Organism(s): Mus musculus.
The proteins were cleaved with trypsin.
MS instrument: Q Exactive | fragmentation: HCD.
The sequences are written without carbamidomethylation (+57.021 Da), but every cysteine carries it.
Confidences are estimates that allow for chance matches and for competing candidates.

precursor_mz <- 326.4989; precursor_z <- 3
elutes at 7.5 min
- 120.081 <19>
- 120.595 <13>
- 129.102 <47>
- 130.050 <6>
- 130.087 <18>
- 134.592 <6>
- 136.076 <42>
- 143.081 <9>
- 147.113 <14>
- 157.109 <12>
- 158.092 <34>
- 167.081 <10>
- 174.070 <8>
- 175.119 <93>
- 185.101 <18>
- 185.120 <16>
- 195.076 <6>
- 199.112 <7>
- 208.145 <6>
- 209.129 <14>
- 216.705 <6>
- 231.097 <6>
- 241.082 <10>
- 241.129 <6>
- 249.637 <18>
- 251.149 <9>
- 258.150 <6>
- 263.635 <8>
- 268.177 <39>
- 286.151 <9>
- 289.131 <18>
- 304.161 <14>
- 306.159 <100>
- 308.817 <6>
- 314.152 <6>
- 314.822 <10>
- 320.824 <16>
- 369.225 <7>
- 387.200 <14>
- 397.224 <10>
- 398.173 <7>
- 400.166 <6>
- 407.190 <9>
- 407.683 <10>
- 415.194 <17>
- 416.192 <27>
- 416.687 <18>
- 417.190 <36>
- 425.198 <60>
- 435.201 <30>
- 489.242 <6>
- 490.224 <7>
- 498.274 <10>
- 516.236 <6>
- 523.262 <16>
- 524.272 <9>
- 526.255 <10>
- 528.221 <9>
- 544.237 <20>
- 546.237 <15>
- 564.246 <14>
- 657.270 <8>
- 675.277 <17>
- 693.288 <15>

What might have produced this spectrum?
KREEEMR
Chance of being right: 90%
Lower-ranked matches: EERMERK (confidence 5%)

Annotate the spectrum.
306.159 (y2), 175.119 (y1), 425.198 (y6^2), 268.177 (b2-NH3), 417.190 (y3-H2O), 158.092 (y1-NH3), 435.201 (y3), 416.192 (y6-H2O^2), 544.237 (int REEE), 289.131 (y2-NH3), 416.687 (y6-NH3^2), 415.194 (int REE), 675.277 (y5-H2O), 320.824 (precursor-NH3^3), 693.288 (y5), 546.237 (y4-H2O), 564.246 (y4), 157.109 (y1-H2O), 286.151 (int RE), 263.635 (b4-NH3^2), 199.112 (b3-NH3^2), 489.242 (precursor^2), 134.592 (b2-NH3^2)

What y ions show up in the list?
y1, y2, y3, y4, y5 and y6.

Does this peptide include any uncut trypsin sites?
missed=2; after K1 and R2.